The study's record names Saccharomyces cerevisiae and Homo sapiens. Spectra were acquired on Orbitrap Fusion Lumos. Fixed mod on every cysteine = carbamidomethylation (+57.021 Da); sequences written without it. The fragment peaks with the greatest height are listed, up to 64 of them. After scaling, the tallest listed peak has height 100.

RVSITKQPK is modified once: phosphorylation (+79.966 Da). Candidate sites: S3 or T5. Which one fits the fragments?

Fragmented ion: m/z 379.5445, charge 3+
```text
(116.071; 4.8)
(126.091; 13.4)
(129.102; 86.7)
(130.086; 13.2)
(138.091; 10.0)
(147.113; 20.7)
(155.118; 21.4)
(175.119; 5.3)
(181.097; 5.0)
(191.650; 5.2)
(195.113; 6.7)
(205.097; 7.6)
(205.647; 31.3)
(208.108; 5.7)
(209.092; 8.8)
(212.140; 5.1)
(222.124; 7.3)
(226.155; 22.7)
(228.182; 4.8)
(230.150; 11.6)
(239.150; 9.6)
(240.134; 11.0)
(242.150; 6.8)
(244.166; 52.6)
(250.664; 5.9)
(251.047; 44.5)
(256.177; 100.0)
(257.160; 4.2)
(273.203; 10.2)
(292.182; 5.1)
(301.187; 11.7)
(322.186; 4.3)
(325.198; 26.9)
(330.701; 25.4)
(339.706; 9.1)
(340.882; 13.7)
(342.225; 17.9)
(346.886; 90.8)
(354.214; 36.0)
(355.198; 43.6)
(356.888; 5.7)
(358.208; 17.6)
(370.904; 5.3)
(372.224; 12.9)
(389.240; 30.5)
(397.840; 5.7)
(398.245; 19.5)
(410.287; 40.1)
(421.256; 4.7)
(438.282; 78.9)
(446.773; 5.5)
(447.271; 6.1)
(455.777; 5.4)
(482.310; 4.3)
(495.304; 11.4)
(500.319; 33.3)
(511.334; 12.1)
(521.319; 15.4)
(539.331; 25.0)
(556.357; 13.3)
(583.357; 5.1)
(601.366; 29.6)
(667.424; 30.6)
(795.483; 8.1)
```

When tested against y5++ at 301.187 and y5+ at 601.366, the placement at S3 holds and the placement at T5 does not. The modification is assigned to S3: RVS(+79.97)ITKQPK.

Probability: 0.99
Annotation: 129.102 (y1-H2O+), 130.086 (y1-NH3+), 147.113 (y1+), 212.140 (TK-H2O internal), 226.155 (y2-H2O+), 228.182 (a2+), 230.150 (TK internal), 239.150 (b2-NH3+), 242.150 (y4-NH3++), 244.166 (y2+), 250.664 (y4++), 256.177 (b2+), 257.160 (KQ internal), 292.182 (y5-H2O++), 301.187 (y5++), 325.198 (b3-H3PO4+), 346.886 (prec-H3PO4+++), 354.214 (y3-H2O+), 355.198 (y3-NH3+), 358.208 (TKQ internal), 372.224 (y3+), 398.245 (b7-H3PO4++), 438.282 (b4-H3PO4+), 446.773 (b8-H3PO4++), 447.271 (b8-H3PO4++ 13C), 482.310 (y4-H2O+), 500.319 (y4+), 539.331 (b5-H3PO4+), 583.357 (y5-H2O+), 601.366 (y5+), 667.424 (b6-H3PO4+), 795.483 (b7-H3PO4+)